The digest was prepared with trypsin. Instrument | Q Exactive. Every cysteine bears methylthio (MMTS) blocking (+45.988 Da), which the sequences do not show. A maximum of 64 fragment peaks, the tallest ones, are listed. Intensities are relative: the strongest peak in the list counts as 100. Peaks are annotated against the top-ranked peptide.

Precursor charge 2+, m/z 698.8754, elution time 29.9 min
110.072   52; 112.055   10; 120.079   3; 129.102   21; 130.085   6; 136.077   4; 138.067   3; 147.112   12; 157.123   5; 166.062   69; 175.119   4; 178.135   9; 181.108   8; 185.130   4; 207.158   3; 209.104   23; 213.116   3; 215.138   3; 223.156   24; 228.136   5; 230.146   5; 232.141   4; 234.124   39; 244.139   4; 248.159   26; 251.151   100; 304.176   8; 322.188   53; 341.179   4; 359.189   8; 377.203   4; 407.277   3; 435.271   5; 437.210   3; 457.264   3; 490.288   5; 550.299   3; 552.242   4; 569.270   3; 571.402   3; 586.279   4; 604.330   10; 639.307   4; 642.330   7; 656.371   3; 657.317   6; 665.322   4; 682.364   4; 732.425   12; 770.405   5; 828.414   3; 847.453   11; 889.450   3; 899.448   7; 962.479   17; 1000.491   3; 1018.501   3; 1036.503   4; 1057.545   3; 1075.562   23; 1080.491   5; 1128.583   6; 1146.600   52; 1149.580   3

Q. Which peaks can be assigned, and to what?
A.
* 110.072 = immonium H
* 129.102 = y1-H2O
* 130.085 = y1-NH3
* 147.112 = y1
* 181.108 = internal HA-CO
* 185.130 = internal AI
* 209.104 = internal HA
* 223.156 = a2
* 228.136 = internal NL
* 248.159 = y2
* 251.151 = b2
* 304.176 = b3-H2O
* 322.188 = b3
* 359.189 = y3-H2O
* 377.203 = y3
* 407.277 = a4
* 435.271 = b4
* 490.288 = y4
* 550.299 = b5
* 604.330 = y5
* 642.330 = y11++
* 665.322 = b6
* 732.425 = y6
* 847.453 = y7
* 889.450 = b8-H2O
* 962.479 = y8
* 1057.545 = y9-H2O
* 1075.562 = y9
* 1128.583 = y10-H2O
* 1146.600 = y10
* 1149.580 = b10

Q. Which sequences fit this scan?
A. IHAIDDKNLETK, probability 99%

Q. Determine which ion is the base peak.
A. The peak at m/z 251.151 is b2: the first 2 residues (IH), charge 1+.

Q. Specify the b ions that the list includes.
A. b2, b3, b4, b5, b6 and b10.

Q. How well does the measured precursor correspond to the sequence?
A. Calculation gives m/z 698.8752, hence an error of +0.3 ppm.